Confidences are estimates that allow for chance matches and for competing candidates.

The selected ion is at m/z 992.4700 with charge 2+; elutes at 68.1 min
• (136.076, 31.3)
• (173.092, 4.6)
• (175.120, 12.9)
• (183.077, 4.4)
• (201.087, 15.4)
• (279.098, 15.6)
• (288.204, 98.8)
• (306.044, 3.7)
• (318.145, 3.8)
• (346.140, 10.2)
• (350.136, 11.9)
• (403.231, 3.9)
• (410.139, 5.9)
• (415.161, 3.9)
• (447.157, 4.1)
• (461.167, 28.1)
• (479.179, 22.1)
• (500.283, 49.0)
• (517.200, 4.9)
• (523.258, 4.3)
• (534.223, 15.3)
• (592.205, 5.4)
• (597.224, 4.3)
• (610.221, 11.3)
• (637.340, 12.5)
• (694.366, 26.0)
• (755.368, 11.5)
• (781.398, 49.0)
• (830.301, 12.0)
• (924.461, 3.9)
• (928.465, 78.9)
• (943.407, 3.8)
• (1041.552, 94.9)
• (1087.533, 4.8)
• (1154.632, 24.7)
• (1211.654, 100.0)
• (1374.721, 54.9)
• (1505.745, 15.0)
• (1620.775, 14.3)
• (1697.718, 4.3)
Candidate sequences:
1. EAYDMYGILFSGHPDLR, probability 99%
PTMs: none
Formula: C90H130N22O27S
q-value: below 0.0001
Species: Brucella abortus
Measured neutral mass: 1982.925 Da
What each peak is: 136.076 [immonium Y]; 173.092 [a2]; 175.120 [y1]; 183.077 [b2-H2O]; 201.087 [b2]; 279.098 [internal YD]; 288.204 [y2]; 346.140 [b3-H2O]; 350.136 [internal AYD]; 403.231 [y3]; 410.139 [internal YDM]; 461.167 [b4-H2O]; 479.179 [b4]; 500.283 [y4]; 592.205 [b5-H2O]; 610.221 [b5]; 637.340 [y5]; 694.366 [y6]; 781.398 [y7]; 830.301 [b7]; 928.465 [y8]; 1041.552 [y9]; 1154.632 [y10]; 1211.654 [y11]; 1374.721 [y12]; 1505.745 [y13]; 1620.775 [y14]

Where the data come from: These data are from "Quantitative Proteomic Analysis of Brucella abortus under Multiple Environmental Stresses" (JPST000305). Sampled organism(s): Brucella abortus. Recorded for this sample: strain: 104-M; material: cells. The enzyme used for digestion was trypsin. For these measurements the instrument was Q Exactive.